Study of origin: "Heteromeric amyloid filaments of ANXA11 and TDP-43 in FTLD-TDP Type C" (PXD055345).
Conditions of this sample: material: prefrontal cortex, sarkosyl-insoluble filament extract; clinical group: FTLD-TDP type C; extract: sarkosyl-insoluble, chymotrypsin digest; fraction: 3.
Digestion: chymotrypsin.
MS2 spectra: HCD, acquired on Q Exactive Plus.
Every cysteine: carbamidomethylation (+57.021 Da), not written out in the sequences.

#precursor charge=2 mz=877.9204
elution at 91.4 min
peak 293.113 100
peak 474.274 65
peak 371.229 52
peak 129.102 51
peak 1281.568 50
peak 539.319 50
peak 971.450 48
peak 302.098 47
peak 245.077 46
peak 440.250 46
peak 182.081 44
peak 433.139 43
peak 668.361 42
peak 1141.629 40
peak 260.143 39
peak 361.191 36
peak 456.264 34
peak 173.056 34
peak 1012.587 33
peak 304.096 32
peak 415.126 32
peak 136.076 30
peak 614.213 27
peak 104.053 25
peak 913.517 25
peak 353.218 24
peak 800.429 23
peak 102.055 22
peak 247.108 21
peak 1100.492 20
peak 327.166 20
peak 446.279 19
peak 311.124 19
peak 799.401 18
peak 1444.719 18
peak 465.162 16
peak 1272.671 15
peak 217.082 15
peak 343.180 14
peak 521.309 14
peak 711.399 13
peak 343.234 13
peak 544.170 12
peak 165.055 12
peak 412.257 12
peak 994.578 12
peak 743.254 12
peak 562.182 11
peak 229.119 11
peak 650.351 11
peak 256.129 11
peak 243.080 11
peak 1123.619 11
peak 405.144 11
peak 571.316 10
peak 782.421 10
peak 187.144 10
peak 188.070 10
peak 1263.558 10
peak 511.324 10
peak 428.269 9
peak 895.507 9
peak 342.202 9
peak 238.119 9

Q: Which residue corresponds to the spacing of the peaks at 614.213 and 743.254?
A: With a residue mass of 129.043, glutamate (E) matches the gap of 129.041.

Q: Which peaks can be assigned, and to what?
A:
182.081,y1 +Y
311.124,y2 +E
614.213,y5 +MGD
743.254,y6 +E
1281.568,y12
260.143,b2 +MK
361.191,b3 +T
474.274,b4 +I
800.429,b8
913.517,b9 +L
1012.587,b10 +V
1141.629,b11 +E
1272.671,b12 +M
1444.719,b14 +GD
293.113,y2-H2O
465.162,y4-H2O
1263.558,y12-H2O
343.180,b3-H2O
456.264,b4-H2O
782.421,b8-H2O
895.507,b9-H2O
994.578,b10-H2O
1123.619,b11-H2O
446.279,a4
173.056,GD internal
217.082,DE-CO internal
229.119,VE internal
238.119,PGT-H2O internal
245.077,DE internal
256.129,PGT internal
302.098,GDE internal
304.096,MGD internal
327.166,PGTA internal
342.202,LVE internal
343.234,KTI internal
433.139,EMGD internal
440.250,PGTAL internal
539.319,PGTALV internal
102.055,E immonium
104.053,M immonium
136.076,Y immonium

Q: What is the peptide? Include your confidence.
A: MKTIPGTALVEMGDEY
Reliability: 0.99
Runners-up: none found

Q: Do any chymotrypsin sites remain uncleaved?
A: Yes: after L9 (1 in all).